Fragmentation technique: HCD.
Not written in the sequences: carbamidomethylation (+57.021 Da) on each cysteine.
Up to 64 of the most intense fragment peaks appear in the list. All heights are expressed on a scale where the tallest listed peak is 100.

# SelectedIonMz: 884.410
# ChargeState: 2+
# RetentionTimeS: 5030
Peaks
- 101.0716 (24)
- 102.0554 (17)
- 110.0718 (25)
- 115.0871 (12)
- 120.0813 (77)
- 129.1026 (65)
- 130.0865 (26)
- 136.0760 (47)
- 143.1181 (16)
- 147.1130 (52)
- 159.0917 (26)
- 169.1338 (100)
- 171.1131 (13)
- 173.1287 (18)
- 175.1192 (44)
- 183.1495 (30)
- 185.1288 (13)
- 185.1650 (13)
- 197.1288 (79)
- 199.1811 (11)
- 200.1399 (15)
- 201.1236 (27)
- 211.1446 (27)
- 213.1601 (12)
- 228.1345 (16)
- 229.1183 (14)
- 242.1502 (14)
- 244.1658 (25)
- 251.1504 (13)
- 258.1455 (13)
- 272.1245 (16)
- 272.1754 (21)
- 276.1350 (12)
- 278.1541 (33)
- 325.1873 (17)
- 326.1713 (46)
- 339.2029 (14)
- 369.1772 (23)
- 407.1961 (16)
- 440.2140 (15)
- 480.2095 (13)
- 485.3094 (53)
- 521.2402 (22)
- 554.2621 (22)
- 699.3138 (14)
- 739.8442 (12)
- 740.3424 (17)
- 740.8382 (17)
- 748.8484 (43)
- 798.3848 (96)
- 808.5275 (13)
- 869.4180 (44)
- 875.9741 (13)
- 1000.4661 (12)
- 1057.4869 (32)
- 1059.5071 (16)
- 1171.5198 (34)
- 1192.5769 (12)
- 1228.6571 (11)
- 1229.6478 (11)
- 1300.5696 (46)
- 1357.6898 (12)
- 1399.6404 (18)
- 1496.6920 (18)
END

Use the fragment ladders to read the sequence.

At charge 2+, a precursor m/z of 884.410 gives a neutral mass of 1766.805 Da.

y ladder (C-terminus first), start = water + proton (19.018):
y1 147.1130: +128.0952 = K
y2 278.1541: +131.0411 = M
y3 407.1961: +129.0420 = E
y4 554.2621: +147.0660 = F
y6 798.3848: +244.1227 = a gap (could be F + P, or L/I + M, in either order)
y7 869.4180: +71.0332 = A
y8 1000.4661: +131.0481 = M
y9 1057.4869: +57.0208 = G
y10 1171.5198: +114.0329 = N
y11 1300.5696: +129.0498 = E
y12 1399.6404: +99.0708 = V
y13 1496.6920: +97.0516 = P
Gap from the last y ion to MH+: 271.12 = a gap (could be D + R, in either order)

Start at 1.007 (a proton) and follow the b series from the N-terminus:
b 272.1245: +271.1172 = a gap (could be D + R, in either order)
b 369.1772: +97.0527 = P

So far the sequence reads [271.1172 Da]PVENGMA[244.1227 Da]FEMK, with masses in place of the unread parts.

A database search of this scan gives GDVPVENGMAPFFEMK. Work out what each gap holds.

271.1172: GDV, 271.117 by calculation
244.1227: PF, 244.121 by calculation
Calculated mass 1766.801 Da; observed 1766.805 Da.

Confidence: 99%
Assignments: immonium E (102.0554); immonium F (120.0813); y(1)-H2O (129.1026); y(1)-NH3 (130.0865); y(1) (147.1130); b(3) (272.1245); y(2) (278.1541); int. PVE (326.1713); b(4) (369.1772); y(3) (407.1961); int. PVEN (440.2140); int. PFFE (521.2402); y(4) (554.2621); y(13)-H2O^2 (739.8442); y(13)-NH3^2 (740.3424); y(13)-NH3^2 13C (740.8382); y(13)^2 (748.8484); y(6) (798.3848); y(7) (869.4180); y(8) (1000.4661); y(9) (1057.4869); y(10) (1171.5198); y(11) (1300.5696); y(12) (1399.6404); y(13) (1496.6920)